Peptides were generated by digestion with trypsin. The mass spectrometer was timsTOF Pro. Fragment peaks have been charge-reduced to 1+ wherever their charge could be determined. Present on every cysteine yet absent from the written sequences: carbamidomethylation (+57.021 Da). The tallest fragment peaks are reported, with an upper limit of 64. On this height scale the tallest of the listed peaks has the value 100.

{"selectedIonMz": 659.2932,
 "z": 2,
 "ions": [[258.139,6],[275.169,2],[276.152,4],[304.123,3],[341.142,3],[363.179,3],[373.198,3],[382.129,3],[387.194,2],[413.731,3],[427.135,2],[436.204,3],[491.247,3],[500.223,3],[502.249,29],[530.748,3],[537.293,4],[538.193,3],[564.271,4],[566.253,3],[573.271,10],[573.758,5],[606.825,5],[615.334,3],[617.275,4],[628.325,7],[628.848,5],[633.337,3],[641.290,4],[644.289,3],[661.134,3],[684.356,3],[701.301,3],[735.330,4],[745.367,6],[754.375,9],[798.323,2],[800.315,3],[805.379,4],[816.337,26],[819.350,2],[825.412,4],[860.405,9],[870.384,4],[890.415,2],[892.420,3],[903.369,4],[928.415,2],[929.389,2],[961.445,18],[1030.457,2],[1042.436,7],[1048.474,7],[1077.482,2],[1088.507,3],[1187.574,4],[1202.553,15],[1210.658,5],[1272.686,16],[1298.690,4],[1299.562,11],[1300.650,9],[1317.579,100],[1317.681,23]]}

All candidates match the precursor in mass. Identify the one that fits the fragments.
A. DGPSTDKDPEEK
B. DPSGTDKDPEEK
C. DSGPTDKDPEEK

Best fit: A
Matching the b and y ions to the spectrum gives 12 for A, 10 for B and 10 for C.

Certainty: high
Identified fragments: precursor (1317.579); y4 (502.249); b8 (816.337); y8 (961.445); y11 (1202.553); y10 2+ (573.271); y7 (860.405); b10 (1042.436); y9 (1048.474); y6 (745.367); y5 (617.275); y2 (276.152); y10-H2O 2+ (564.271); internal-PSTDKD (644.289); b7 (701.301); y9-H2O (1030.457); y3-H2O (387.194); b8-H2O (798.323)